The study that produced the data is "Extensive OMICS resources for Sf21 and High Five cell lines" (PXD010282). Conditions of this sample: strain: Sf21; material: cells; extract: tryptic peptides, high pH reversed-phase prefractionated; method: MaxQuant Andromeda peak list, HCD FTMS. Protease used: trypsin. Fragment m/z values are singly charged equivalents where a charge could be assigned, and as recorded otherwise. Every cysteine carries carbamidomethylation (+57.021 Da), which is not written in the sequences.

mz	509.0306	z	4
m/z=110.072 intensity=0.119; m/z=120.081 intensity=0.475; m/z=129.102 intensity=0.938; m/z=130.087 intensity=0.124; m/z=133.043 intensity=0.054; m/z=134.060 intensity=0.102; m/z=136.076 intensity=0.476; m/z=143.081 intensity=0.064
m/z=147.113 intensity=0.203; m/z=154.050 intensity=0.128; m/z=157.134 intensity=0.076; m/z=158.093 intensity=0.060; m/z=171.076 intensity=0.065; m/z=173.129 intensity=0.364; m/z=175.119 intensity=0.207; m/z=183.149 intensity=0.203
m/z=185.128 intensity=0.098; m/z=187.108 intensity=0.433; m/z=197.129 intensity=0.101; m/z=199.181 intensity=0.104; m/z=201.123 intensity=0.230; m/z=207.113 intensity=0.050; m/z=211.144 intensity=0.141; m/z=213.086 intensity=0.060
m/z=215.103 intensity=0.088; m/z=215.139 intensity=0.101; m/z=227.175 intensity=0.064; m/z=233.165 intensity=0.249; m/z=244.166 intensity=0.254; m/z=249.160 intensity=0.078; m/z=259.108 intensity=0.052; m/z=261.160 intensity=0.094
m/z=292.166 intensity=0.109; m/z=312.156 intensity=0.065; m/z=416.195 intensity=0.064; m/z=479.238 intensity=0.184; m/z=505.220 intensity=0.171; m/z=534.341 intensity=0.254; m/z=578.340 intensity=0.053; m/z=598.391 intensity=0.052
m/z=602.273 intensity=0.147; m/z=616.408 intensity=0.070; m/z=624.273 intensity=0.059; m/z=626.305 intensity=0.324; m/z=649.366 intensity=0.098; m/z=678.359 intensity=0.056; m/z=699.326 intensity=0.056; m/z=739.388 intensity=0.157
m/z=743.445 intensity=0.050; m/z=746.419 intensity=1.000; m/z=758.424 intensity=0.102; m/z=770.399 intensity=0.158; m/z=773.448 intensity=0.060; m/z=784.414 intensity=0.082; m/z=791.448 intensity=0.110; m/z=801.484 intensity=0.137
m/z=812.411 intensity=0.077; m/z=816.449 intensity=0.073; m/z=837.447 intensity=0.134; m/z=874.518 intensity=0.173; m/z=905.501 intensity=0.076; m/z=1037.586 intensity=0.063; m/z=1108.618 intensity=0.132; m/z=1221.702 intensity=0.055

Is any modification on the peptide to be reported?
Yes (oxidation on M2).

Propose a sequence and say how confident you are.
SM(+15.99)NRPPLIAYKPDVLFR
Match probability: 0.99
Close rivals: none

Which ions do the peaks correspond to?
y1+ = 175.12, y4+ = 534.34, y5+ = 649.37, y6+ = 746.42, y7+ = 874.52, y8+ = 1037.59, y9+ = 1108.62, y10+ = 1221.70, b4+ = 505.22, b5+ = 602.27, b6+ = 699.33, b7+ = 812.41, y1-NH3+ = 158.09, b2-CH4SO+ = 171.08, a7+ = 784.41, internal PDV = 312.16, immonium F = 120.08, immonium Y = 136.08

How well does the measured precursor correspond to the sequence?
We calculate m/z 509.0305, so the error is +0.2 ppm.

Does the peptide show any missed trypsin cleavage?
Missed sites: 0.